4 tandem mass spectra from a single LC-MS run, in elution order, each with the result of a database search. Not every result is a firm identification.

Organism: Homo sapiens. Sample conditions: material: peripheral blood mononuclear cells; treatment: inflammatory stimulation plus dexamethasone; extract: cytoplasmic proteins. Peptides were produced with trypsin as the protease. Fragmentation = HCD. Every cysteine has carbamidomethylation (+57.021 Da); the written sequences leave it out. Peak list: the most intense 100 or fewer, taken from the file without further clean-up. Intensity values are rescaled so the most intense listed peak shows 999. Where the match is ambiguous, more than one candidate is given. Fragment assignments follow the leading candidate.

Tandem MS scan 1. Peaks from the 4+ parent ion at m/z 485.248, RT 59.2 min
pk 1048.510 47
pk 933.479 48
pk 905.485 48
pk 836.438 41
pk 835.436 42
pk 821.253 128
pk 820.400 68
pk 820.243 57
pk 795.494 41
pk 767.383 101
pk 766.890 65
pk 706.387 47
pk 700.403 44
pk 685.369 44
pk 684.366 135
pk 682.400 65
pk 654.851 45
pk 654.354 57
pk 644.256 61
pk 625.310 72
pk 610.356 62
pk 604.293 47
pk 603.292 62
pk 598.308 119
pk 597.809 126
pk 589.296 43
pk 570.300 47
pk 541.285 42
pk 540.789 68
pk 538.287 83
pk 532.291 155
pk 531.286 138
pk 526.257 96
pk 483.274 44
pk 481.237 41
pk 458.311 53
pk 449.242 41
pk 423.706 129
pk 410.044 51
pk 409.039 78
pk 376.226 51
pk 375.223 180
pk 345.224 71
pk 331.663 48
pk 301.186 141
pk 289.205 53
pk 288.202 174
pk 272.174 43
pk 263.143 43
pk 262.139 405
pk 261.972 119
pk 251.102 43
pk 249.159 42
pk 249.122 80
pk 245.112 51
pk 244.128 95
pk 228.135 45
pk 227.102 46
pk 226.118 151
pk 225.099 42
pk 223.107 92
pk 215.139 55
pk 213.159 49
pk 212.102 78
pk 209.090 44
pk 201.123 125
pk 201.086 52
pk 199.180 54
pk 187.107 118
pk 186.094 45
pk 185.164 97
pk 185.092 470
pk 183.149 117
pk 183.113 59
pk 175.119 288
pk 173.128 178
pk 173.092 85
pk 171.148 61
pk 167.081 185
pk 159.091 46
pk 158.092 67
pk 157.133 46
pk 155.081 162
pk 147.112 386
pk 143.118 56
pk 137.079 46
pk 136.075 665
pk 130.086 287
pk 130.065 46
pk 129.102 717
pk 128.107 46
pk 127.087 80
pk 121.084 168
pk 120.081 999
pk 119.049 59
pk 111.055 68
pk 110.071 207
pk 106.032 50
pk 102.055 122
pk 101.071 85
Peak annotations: y1 = 147.112 | y2 = 262.139 | y3 = 375.223 | y4 = 538.287 | y8++ = 483.274 | y9++ = 540.789 | y10++ = 597.809 | y11++ = 654.354 | y1-NH3 = 130.086 | y2-H2O = 244.128 | y2-NH3 = 245.112 | y10-NH3++ = 589.296 | y13-NH3++ = 766.890 | a1 = 129.102 | imm(Q) = 101.071 | imm(Y) = 136.075 | imm(Y) iso1 = 137.079 | y2 iso1 = 263.143 | y3 iso1 = 376.226 | y10++ iso1 = 598.308 | y11++ iso1 = 654.851
What it could be:
1. (carb)-ITMQNLNDRLASYLDK 50%
2. (carb)-LTMQNLNDRLASYLDK 50%
Observed mass: 1936.963 Da

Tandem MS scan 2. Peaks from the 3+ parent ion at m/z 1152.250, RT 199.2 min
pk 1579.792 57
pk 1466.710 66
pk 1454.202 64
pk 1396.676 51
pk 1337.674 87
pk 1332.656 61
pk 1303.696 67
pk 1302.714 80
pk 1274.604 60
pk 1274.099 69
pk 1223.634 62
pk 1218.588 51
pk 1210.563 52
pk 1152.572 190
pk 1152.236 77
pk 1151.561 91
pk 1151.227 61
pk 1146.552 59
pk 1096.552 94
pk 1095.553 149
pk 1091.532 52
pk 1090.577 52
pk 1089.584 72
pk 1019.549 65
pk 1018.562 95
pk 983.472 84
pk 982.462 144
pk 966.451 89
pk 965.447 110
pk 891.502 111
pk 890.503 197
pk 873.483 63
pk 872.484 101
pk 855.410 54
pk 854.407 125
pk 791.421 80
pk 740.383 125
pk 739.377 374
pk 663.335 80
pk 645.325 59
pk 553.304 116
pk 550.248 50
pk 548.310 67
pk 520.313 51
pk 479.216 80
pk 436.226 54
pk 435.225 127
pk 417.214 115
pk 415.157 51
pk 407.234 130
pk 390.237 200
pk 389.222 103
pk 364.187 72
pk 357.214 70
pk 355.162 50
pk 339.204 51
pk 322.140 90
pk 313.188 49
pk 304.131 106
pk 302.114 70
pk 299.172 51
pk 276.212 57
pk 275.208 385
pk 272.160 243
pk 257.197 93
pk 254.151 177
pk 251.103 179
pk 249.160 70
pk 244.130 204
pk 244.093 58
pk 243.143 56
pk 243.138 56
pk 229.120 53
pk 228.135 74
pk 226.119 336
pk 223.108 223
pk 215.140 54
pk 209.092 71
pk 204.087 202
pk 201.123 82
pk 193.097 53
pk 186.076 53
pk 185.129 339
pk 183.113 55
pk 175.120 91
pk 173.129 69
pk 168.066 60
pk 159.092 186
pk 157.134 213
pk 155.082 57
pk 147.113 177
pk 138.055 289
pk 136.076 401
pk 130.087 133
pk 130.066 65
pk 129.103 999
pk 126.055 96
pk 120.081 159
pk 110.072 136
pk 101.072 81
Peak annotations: y1 = 147.113 | y2 = 275.208 | y3 = 390.237 | y4 = 553.304 | y5 = 739.377 | y6 = 854.407 | y7 = 982.462 | y8 = 1095.553 | y9 = 1223.634 | y10 = 1337.674 | y11 = 1466.710 | y20++ = 1218.588 | b2 = 185.129 | b3 = 272.160 | b4 = 435.225 | b5 = 548.310 | b6 = 663.335 | b7 = 791.421 | b8 = 890.503 | b9 = 1018.562 | b10 = 1089.584 | y1-H2O = 129.103 | y1-NH3 = 130.087 | y2-H2O = 257.197 | y7-NH3 = 965.447 | y21-NH3++ = 1274.099 | b3-H2O = 254.151 | b4-H2O = 417.214 | b6-H2O = 645.325 | b8-H2O = 872.484 | a2 = 157.134 | a5 = 520.313 | int. LD-CO = 201.123 | int. SY-CO = 223.108 | int. VQ = 228.135 | int. LD = 229.120 | int. EN = 244.093 | int. DK = 244.130 | int. SY = 251.103 | int. VQA = 299.172 | int. DW = 302.114 | int. ASY-H2O = 304.131 | int. QAL = 313.188 | int. ASY = 322.140 | int. LDK = 357.214 | int. SYL = 364.187 | int. ANND = 415.157 | int. SYLD = 479.216 | imm(Q) = 101.072 | imm(Y) = 136.076 | imm(W) = 159.092 | y2 iso1 = 276.212 | b4 iso1 = 436.226 | y5 iso1 = 740.383 | y6 iso1 = 855.410 | b8-H2O iso1 = 873.483 | b8 iso1 = 891.502 | y7-NH3 iso1 = 966.451 | y7 iso1 = 983.472 | y8 iso1 = 1096.552 | y21-NH3++ iso1 = 1274.604
What it could be:
1. LASYLDKVQALEEANNDLENKIQDWYDKK as its M+1 isotope 85%
2. other 15%
Modifications: none
Formula: C153H237N39O52
Matched intensity: 70%
Bond coverage: 20 of 28
Source protein: Keratin, type I cytoskeletal 9 (KRT9, P35527)
Taxon: Homo sapiens
Observed mass: 3453.728 Da (M+1 peak)

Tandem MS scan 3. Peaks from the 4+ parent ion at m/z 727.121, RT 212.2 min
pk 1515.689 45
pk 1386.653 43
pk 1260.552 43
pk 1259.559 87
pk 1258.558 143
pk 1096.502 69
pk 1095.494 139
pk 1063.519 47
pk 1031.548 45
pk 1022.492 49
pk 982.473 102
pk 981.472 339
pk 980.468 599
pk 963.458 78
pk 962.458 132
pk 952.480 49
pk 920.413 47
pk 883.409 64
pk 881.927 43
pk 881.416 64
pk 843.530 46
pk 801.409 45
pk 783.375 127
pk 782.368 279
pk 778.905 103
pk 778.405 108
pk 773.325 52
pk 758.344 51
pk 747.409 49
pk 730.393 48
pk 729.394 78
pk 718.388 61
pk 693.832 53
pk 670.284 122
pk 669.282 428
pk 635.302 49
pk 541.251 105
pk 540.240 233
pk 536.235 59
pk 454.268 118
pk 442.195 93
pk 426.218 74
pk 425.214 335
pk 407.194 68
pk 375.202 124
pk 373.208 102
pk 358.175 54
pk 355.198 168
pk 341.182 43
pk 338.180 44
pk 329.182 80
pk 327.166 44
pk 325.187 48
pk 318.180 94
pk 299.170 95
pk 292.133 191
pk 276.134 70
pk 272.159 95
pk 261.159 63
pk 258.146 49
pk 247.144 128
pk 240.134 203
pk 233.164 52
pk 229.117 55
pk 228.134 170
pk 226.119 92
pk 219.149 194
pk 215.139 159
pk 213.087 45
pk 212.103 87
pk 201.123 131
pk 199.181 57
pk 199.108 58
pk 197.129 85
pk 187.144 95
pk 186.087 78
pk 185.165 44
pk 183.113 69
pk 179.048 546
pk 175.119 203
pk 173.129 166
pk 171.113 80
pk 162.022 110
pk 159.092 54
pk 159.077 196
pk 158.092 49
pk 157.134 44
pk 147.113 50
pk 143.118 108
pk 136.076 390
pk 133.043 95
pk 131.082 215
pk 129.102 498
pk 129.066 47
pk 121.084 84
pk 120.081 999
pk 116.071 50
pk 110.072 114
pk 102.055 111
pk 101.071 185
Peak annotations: y1 = 175.119 | y2 = 338.180 | y3 = 425.214 | y4 = 540.240 | y5 = 669.282 | y6 = 782.368 | y7 = 883.409 | y8 = 980.468 | y9 = 1095.494 | y10 = 1258.558 | y11 = 1386.653 | y11++ = 693.832 | y12 = 1515.689 | y12++ = 758.344 | y14++ = 881.416 | b2 = 159.077 | b3 = 272.159 | b4 = 373.208 | b7 = 747.409 | b10 = 1031.548 | y1-NH3 = 158.092 | y8-H2O = 962.458 | b4-H2O = 355.198 | b5-H2O = 454.268 | b7-H2O = 729.394 | a2 = 131.082 | int. GI-CO = 143.118 | int. GI = 171.113 | int. TV-CO = 173.129 | int. TV-H2O = 183.113 | int. QG = 186.087 | int. LT-CO = 187.144 | int. LT-H2O = 197.129 | int. PT = 199.108 | int. TV = 201.123 | int. DP = 213.087 | int. LT = 215.139 | int. FV-CO = 219.149 | int. VQ = 228.134 | int. VE = 229.117 | int. IF-CO = 233.164 | int. EK-H2O = 240.134 | int. FV = 247.144 | int. EK = 258.146 | int. IF = 261.159 | int. QF = 276.134 | int. QGI = 299.170 | int. GIF = 318.180 | int. TVQ = 329.182 | int. VQF = 375.202 | int. KYD = 407.194 | int. EKYD = 536.235 | imm(Q) = 101.071 | imm(E) = 102.055 | imm(F) = 120.081 | imm(Y) = 136.076 | imm(F) iso1 = 121.084 | y3 iso1 = 426.218 | y5 iso1 = 670.284 | b7-H2O iso1 = 730.393 | y6 iso1 = 783.375 | y8-H2O iso1 = 963.458 | y8 iso1 = 981.472 | y8 iso2 = 982.473 | y9 iso1 = 1096.502 | y10 iso1 = 1259.559 | y10 iso2 = 1260.552
What it could be:
1. SALTVQFVQGIFVEKYDPTIEDSYR 99%
Modifications: none
Formula: C133H201N31O42
Matched intensity: 75%
Bond coverage: 18 of 24
Observed mass: 2904.455 Da

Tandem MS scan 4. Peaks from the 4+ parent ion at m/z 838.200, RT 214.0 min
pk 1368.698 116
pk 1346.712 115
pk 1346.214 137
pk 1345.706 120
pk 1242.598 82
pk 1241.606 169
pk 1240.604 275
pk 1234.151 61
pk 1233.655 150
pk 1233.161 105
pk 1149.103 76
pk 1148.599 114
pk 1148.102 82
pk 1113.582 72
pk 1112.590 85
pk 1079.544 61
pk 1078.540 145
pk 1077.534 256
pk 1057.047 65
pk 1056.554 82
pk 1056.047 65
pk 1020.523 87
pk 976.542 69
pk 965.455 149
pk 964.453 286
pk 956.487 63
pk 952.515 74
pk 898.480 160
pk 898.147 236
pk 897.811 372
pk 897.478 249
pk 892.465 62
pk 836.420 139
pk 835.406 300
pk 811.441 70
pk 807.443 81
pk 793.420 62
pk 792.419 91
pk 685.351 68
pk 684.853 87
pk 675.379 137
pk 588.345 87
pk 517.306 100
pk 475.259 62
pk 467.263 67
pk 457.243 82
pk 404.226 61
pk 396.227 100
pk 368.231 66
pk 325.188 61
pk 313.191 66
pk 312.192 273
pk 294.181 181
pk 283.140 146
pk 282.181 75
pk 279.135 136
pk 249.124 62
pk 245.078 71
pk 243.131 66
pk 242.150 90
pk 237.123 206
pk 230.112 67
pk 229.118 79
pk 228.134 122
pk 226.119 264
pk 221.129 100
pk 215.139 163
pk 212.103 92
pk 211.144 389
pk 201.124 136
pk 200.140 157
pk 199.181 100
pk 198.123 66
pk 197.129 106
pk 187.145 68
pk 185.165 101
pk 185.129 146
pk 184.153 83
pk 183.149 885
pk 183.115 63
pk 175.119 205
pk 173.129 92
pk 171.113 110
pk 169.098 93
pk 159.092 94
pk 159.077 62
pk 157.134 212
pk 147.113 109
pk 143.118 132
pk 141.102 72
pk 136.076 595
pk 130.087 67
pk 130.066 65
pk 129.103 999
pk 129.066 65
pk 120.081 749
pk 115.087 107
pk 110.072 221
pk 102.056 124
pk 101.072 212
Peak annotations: y1 = 175.119 | y3 = 404.226 | y4 = 517.306 | y5 = 588.345 | y6 = 675.379 | y7 = 835.406 | y8 = 964.453 | y9 = 1077.534 | y10 = 1240.604 | y11 = 1368.698 | y11++ = 684.853 | y16++ = 956.487 | y17++ = 1020.523 | y18++ = 1056.047 | y19++ = 1112.590 | y20++ = 1148.102 | y22++ = 1233.161 | y24++ = 1345.706 | y24+++ = 897.478 | b2 = 185.129 | b3 = 282.181 | a2 = 157.134 | int. GLA = 242.150 | int. PQG = 283.140 | int. PIT-H2O = 294.181 | int. PIT = 312.192 | int. PQGL = 396.227 | int. PQGLA = 467.263 | int. PITY = 475.259 | imm(Q) = 101.072 | imm(E) = 102.056 | imm(Y) = 136.076 | y11++ iso1 = 685.351 | y24+++ iso1 = 897.811 | y24+++ iso2 = 898.147 | y24+++ iso3 = 898.480 | y8 iso1 = 965.455 | y18++ iso1 = 1056.554 | y9 iso1 = 1078.540 | y9 iso2 = 1079.544 | y20++ iso1 = 1148.599 | y20++ iso2 = 1149.103 | y22++ iso1 = 1233.655 | y22++ iso2 = 1234.151 | y10 iso1 = 1241.606 | y24++ iso1 = 1346.214 | y24++ iso2 = 1346.712
What it could be:
1. LAPITYPQGLALAKEIDSVKYLECSALTQR as its M+1 isotope 75%
2. LAPITYPQ(deam)GLALAKEIDSVKYLECSALTQR 15%
Source protein: Ras-related C3 botulinum toxin substrate 2 (RAC2, P15153)
Taxon: Homo sapiens
Observed mass: 3348.771 Da (M+1 peak)